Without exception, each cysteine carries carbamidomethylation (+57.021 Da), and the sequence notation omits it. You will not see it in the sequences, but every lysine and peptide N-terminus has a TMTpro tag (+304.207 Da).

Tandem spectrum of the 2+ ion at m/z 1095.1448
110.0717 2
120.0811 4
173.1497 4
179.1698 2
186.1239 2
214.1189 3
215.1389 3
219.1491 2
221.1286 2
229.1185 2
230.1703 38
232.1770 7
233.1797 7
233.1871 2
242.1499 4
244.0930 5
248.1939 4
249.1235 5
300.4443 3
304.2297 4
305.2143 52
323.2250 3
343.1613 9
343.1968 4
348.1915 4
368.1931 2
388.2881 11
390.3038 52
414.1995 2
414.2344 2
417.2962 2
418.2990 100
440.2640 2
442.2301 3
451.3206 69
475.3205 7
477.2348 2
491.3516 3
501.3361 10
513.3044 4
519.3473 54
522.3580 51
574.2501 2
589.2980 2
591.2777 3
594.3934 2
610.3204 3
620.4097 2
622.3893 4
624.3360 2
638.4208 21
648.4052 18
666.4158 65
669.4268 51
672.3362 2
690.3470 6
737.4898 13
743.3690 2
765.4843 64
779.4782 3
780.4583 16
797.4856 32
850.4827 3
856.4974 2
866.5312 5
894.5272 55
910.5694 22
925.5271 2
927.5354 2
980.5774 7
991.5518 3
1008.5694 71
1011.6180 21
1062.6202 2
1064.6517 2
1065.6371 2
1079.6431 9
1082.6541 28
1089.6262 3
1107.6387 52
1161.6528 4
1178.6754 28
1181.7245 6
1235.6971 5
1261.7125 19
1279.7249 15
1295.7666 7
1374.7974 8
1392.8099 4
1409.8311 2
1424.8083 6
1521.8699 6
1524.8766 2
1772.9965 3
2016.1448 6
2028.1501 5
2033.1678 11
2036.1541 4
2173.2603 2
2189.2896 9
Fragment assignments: y1 at 451.32, y2 at 522.36, y3 at 669.43, y4 at 797.49, y5 at 910.57, y6 at 1011.62, y7 at 1082.65, y8 at 1181.72, y9 at 1295.77, y10 at 1424.81, b1 at 418.30, b2 at 519.35, b3 at 666.42, b4 at 765.48, b5 at 894.53, b6 at 1008.57, b7 at 1107.64, b8 at 1178.68, b9 at 1279.72, b10 at 1392.81, y4-H2O at 779.48, y4-NH3 at 780.46, y7-H2O at 1064.65, y7-NH3 at 1065.64, b2-H2O at 501.34, b3-H2O at 648.41, b6-NH3 at 991.55, b7-H2O at 1089.63, b8-NH3 at 1161.65, b9-H2O at 1261.71, b10-H2O at 1374.80, a1 at 390.30, a2 at 491.35, a3 at 638.42, a4 at 737.49, a5 at 866.53, a6 at 980.58, a7 at 1079.64, prec at 2189.29, int. NV-CO at 186.12, int. NV at 214.12, int. TL at 215.14, int. TF-CO at 221.13, int. VE at 229.12, int. LQ at 242.15, int. EN at 244.09, int. TF at 249.12, int. VEN at 343.16, int. TLQ at 343.20, int. TFV at 348.19, int. ENVA at 414.20, int. ATLQ at 414.23, int. VENV at 442.23, int. TFVE at 477.23, imm(F) at 120.08, tag ion at 305.21
Best hit: ITFVENVATLQFAK, probability 99%
Formula: C90[13C]14H167N19[15N]4O27
Share of listed intensity explained: 85%
Bonds covered: 13 of 13
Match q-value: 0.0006
Protein: Titin (TTN, Q8WZ42)
Residues: 6586-6599
Protein's organism: Homo sapiens
Precursor neutral mass: 2188.275 Da

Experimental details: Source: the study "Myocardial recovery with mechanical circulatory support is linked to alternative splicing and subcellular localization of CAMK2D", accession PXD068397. Species of origin: Homo sapiens. The proteins had been digested by trypsin. Instrument for these spectra: Q Exactive HF-X. Charge deconvolution was applied to those fragments whose charge was readable.